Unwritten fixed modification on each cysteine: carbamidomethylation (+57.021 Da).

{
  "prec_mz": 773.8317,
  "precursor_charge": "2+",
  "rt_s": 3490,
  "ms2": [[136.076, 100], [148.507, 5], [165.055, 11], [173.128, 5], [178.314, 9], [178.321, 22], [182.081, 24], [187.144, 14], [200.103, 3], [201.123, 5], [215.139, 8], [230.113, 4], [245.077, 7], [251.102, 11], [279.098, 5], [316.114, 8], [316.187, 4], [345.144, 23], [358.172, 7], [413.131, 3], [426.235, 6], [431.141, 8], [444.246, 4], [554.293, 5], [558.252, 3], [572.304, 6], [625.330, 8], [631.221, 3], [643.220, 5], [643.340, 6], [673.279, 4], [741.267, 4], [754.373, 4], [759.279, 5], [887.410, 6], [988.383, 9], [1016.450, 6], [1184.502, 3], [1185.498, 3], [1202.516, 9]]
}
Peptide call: TITGAQAEDEADYY [99%]
Theoretical neutral mass: 1545.6471 Da
Matched intensity: 76%
Neutral mass: 1545.649 Da
Order taken from the database: T1-I2, G4-A5, E8-D9, A11-D12
Fragment annotation:
182.081 → y(1)
345.144 → y(2)
215.139 → b(2)
316.187 → b(3)
444.246 → b(5)
572.304 → b(6)
643.340 → b(7)
887.410 → b(9)
1016.450 → b(10)
1202.516 → b(12)
426.235 → b(5)-H2O
554.293 → b(6)-H2O
625.330 → b(7)-H2O
754.373 → b(8)-H2O
1184.502 → b(12)-H2O
1185.498 → b(12)-NH3
187.144 → a(2)
200.103 → AQ internal
230.113 → TGA internal
245.077 → ED internal
251.102 → DY-CO internal
279.098 → DY internal
316.114 → AED internal
358.172 → TGAQ internal
431.141 → DEAD internal
136.076 → Y immonium

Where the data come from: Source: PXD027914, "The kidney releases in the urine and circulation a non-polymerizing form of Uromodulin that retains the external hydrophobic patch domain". Sample from Homo sapiens. Sample details: method: Orbitrap Fusion Lumos, chymotrypsin digest, EThcD. The digest was prepared with chymotrypsin. Peptides were fragmented with HCD.